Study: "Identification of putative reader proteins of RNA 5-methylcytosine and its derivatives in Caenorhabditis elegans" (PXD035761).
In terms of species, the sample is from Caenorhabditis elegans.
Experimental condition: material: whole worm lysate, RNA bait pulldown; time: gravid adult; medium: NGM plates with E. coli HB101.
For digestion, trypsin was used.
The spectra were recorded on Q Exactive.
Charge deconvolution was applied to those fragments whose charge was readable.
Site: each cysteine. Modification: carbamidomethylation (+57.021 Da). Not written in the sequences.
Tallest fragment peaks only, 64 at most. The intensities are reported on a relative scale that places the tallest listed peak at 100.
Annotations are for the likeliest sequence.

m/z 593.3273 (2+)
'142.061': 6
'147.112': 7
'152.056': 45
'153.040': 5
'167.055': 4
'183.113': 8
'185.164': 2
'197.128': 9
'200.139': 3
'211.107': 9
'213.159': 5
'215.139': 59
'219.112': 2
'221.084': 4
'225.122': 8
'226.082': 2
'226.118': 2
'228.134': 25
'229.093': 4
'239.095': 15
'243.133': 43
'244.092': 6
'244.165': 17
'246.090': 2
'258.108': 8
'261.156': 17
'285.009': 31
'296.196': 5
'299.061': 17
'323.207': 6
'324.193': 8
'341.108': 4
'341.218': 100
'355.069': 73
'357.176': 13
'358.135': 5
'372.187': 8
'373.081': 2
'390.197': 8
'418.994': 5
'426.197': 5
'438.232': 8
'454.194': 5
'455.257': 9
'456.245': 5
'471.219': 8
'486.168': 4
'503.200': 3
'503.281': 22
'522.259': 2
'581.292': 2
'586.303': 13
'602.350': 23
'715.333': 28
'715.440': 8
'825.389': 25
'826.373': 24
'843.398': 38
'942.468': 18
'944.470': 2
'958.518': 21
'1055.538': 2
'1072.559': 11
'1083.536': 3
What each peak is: 147.112 y1 +K, 261.156 y2 +N, 390.197 y3 +E, 503.281 y4 +L, 602.350 y5 +V, 715.440 y6 +I, 958.518 y8 +NE, 1072.559 y9 +N, 228.134 b2 +IN, 471.219 b4 +NE, 372.187 y3-H2O, 1055.538 y9-NH3, 211.107 b2-NH3, 454.194 b4-NH3, 200.139 a2
Match: INNEIVLENK
Estimated confidence: 99%
Could also be: -
PTMs: none
Chemical formula: C51H88N14O18
Monoisotopic mass: 1184.6401 Da
Precursor error: -0.0 ppm
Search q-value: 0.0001
Protein match: DNA topoisomerase 2 top-2 (top-2, Q23670)
Protein positions: 1095-1104
Neutral mass: 1184.640 Da
Order not shown by the fragments: N3-E4